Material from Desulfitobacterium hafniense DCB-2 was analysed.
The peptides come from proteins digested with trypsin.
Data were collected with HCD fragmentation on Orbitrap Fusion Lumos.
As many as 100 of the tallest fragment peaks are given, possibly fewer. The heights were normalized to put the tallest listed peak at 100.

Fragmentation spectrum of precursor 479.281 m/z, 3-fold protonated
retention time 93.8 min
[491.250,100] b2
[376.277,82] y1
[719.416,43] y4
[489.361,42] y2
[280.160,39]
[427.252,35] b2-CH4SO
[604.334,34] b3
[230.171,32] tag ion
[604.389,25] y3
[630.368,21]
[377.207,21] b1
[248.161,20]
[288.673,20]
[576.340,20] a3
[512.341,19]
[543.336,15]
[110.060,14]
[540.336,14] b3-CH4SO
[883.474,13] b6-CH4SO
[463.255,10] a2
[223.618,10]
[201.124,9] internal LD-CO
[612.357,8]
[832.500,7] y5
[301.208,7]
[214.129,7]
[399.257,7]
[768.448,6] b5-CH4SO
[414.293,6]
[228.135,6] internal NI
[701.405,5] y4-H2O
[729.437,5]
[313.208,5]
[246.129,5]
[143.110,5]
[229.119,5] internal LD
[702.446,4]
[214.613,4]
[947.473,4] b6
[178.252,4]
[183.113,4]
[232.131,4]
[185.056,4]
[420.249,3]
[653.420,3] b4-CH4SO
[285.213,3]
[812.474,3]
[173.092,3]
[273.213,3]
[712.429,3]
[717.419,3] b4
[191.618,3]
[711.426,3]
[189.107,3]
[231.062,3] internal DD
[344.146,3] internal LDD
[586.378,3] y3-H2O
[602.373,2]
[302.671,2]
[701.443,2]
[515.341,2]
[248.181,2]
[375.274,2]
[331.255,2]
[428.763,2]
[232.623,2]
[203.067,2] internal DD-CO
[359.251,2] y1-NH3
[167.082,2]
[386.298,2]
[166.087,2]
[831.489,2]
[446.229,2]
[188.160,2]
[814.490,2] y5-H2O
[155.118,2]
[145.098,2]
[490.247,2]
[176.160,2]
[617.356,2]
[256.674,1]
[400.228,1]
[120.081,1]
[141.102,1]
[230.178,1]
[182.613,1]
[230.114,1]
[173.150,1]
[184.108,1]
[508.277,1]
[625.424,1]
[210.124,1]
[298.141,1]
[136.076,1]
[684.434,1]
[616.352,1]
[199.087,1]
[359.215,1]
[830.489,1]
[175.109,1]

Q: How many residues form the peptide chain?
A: 8 residues in total.

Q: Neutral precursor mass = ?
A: With 1.00728 as the proton mass, (m/z − 1.00728) × 3 = 1434.821 Da.

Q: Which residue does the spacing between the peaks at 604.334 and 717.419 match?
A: Gap: 113.085 | Match: leucine or isoleucine (L/I) | Residue mass: 113.084

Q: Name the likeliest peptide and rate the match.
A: [+229.1629]-M[+15.9949]NILDDLK[+229.1629] (99%)

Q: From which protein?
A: Tyrosine--tRNA ligase (tyrS, B8G0N6), residues 1 to 8.